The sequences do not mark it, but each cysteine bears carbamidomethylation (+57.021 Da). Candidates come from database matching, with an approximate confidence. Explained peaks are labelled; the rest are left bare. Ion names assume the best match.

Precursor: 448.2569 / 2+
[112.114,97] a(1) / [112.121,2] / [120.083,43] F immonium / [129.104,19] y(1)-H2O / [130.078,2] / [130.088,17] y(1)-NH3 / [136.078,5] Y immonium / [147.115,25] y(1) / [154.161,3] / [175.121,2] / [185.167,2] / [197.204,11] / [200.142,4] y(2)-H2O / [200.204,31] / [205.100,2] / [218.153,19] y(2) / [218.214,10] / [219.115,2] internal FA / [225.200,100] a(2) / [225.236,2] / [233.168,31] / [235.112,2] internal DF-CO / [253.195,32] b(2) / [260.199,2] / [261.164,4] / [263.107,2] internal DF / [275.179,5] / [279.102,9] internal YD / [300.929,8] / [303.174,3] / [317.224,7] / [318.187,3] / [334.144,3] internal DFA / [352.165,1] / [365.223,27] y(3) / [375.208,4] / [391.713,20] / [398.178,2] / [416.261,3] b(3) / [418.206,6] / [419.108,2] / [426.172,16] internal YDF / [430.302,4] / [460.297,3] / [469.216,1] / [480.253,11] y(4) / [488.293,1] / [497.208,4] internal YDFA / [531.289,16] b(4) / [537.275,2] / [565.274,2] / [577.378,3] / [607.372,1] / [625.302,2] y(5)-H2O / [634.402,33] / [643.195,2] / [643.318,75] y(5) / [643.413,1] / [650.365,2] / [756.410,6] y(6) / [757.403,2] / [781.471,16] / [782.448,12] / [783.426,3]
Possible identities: {"(+26)-ILYDFAK": "fairly high"}
Modifications: an acetaldehyde adduct on the N-terminus; Calculated mass: 894.4851 Da; Error: +15.8 ppm; Intensity explained: 68%; Backbone bonds with an ion: 6 of 6; Organism: Brochothrix thermosphacta; Order taken from the database: none

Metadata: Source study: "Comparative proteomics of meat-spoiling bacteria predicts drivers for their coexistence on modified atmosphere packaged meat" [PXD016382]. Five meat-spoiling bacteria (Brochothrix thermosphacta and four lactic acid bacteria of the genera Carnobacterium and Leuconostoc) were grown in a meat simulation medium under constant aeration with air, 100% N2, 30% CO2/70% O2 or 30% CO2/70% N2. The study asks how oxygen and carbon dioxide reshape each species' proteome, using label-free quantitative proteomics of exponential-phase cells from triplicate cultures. Conditions of this sample: material: bacterial cells; medium: meat simulation medium; time: exponential growth phase. The proteins had been digested by trypsin. The spectra come from Q Exactive HF-X, and fragmentation was by HCD.